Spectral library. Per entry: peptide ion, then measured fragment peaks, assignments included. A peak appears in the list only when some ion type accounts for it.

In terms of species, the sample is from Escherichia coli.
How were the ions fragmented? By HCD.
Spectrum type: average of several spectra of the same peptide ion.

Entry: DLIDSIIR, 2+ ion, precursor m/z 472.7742
<pre>
86.097;94 [imm(L/I)]
88.040;3 [a1]
158.093;3 [y1-NH3]
175.119;19 [y1]
201.123;100 [a2]
229.118;31 [b2]
271.176;6 [y2-NH3]
288.203;4 [y2]
342.202;1 [b3]
401.287;2 [y3]
488.319;24 [y4]
585.334;1 [y5-H2O]
603.345;37 [y5]
716.430;17 [y6]
</pre>
Match confidence: secure

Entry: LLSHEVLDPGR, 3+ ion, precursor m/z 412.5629
<pre>
102.055;7 [imm(E)]
110.072;43 [imm(H)]
112.087;8 [imm(R-NH3)]
158.092;11 [y1-NH3]
165.100;8 [y3^2]
175.119;86 [y1]
199.180;17 [a2]
312.169;7 [y3-NH3]
329.193;100 [y3]
444.220;7 [y4]
461.737;8 [y8^2]
505.254;7 [y9^2]
522.285;37 [b10-H2O^2]
557.305;25 [y5]
580.312;12 [b5]
656.375;11 [y6]
679.376;10 [b6]
785.414;15 [y7]
</pre>
Match confidence: secure

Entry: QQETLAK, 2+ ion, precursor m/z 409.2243
<pre>
101.071;16 [a1]
101.108;4 [imm(K)]
102.055;16 [imm(E)]
129.102;99 [y1-H2O]
130.086;65 [y1-NH3]
147.113;99 [y1]
185.128;3 [int LA]
187.144;4 [int TL-CO]
200.139;15 [y2-H2O]
201.123;6 [y2-NH3]
203.102;3 [int ET-CO]
213.087;12 [int ET-H2O]
215.139;51 [int TL]
218.150;100 [y2]
231.098;6 [int ET]
239.114;20 [b2-H2O]
240.098;56 [b2-NH3]
257.125;4 [b2]
286.176;3 [int TLA]
326.172;11 [int ETL-H2O]
331.234;30 [y3]
344.181;6 [int ETL]
368.157;11 [b3-H2O]
369.140;9 [b3-NH3]
400.220;60 [parent-H2O^2]
432.282;34 [y4]
469.205;26 [b4-H2O]
470.185;6 [b4-NH3]
543.317;16 [y5-H2O]
582.289;23 [b5-H2O]
653.325;18 [b6-H2O]
672.356;16 [y6-NH3]
689.381;6 [y6]
</pre>
Match confidence: secure

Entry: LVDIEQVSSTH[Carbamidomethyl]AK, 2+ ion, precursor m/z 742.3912
<pre>
110.072;36 [imm(H)]
129.102;34 [y1-H2O]
130.086;8 [y1-NH3]
147.113;16 [y1]
185.165;79 [a2]
200.139;5 [y2-H2O]
201.123;40 [y2-NH3]
213.160;39 [b2]
215.139;11 [int IE-CO]
218.150;11 [y2]
229.118;18 [int DI]
240.098;8 [int EQ-H2O]
243.134;7 [int IE]
258.108;10 [int EQ]
315.166;52 [int QVS]
328.186;100 [b3]
357.176;3 [int EQV]
358.161;13 [int DIE]
371.192;7 [int IEQ]
412.230;21 [y3]
413.276;17 [a4]
441.271;10 [b4]
457.230;9 [int VDIE]
470.200;6 [int SSTH[Carbamidomethyl]]
486.218;8 [int DIEQ]
522.259;8 [y9^2]
570.311;9 [b5]
578.801;8 [y10^2]
600.310;15 [y5]
685.847;10 [y12^2]
687.341;71 [y6]
698.368;7 [b6]
786.410;45 [y7]
896.454;7 [y8-H2O]
897.438;22 [y8-NH3]
914.469;40 [y8]
1025.496;11 [y9-H2O]
1043.511;62 [y9]
1156.597;17 [y10]
1271.622;52 [y11]
</pre>
Match confidence: secure